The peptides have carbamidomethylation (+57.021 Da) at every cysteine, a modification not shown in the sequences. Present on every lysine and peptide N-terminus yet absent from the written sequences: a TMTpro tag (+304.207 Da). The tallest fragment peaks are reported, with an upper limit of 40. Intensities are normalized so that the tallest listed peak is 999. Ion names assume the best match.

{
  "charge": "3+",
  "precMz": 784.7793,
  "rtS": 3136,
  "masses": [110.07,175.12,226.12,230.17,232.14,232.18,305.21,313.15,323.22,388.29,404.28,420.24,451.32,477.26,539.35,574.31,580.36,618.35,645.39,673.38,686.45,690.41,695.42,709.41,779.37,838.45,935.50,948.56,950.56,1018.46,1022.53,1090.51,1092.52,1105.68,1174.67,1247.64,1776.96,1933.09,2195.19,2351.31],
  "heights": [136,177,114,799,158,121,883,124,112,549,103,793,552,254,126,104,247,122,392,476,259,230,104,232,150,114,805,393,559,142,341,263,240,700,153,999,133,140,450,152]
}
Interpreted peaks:
451.32,y1
580.36,y2
709.41,y3
838.45,y4
935.50,y5
1022.53,y6
1247.64,y8
1933.09,y12
420.24,b1
477.26,b2
574.31,b3
673.38,b4
1105.68,b5
645.39,a4
226.12,int. PQ
313.15,int. PQS
686.45,int. GPVK
305.21,cleaved tag
Candidate: DGPVKPQSPEEEK (99%)
Error: +0.3 ppm
Share of listed intensity explained: 58%
Protein: Zinc transporter SLC39A7 (Slc39a7, Q31125)

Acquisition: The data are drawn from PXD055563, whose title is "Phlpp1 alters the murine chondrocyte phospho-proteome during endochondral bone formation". The specimen is from Mus musculus. Sample conditions: material: chondrocytes; extract: total protein (unenriched); fraction: 11. Proteolysis was carried out with trypsin. The mass spectrometer was Orbitrap Fusion Lumos.